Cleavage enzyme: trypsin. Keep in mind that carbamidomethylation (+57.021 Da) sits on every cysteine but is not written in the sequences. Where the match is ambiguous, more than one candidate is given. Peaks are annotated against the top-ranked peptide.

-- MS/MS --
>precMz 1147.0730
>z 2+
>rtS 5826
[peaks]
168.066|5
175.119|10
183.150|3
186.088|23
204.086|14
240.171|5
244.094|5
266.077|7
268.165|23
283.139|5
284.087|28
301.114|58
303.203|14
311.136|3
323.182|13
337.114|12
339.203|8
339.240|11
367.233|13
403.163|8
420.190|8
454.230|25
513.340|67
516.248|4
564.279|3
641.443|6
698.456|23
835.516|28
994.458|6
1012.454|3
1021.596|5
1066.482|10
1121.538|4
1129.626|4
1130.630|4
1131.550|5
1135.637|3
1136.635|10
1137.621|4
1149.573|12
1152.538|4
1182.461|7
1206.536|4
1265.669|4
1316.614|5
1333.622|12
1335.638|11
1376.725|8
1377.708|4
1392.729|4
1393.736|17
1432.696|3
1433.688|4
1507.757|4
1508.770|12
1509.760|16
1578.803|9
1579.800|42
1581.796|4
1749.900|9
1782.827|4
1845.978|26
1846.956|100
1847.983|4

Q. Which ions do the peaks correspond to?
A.
| m/z | ion |
|---|---|
| 303.203 | y3 +GVK |
| 513.340 | y5 +PL |
| 698.456 | y7 +GK |
| 835.516 | y8 +H |
| 1021.596 | y9 +W |
| 1135.637 | y10 +N |
| 1392.729 | y12 +QE |
| 1507.757 | y13 +D |
| 1578.803 | y14 +A |
| 1845.978 | y17 +PGI |
| 186.088 | b2 +GQ |
| 301.114 | b3 +D |
| 284.087 | b3-NH3 |
| 268.165 | internal PGI |
| 323.182 | internal HGK |
| 339.203 | internal PGIA |
| 339.240 | internal KPL |
| 367.233 | internal PLGV |
| 454.230 | internal PGIAD |

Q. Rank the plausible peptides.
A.
* GQDFPGIADQENWHGKPLGVK (prob. 0.99)

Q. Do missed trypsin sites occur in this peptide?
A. There are none.

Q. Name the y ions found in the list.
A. y3, y5, y7, y8, y9, y10, y12, y13, y14 and y17.

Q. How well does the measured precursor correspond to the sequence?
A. theoretical_mz=1147.0716; error=+1.2 ppm.

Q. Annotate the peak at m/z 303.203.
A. m/z 303.203, ion y3, the last 3 residues (GVK), charge 1+.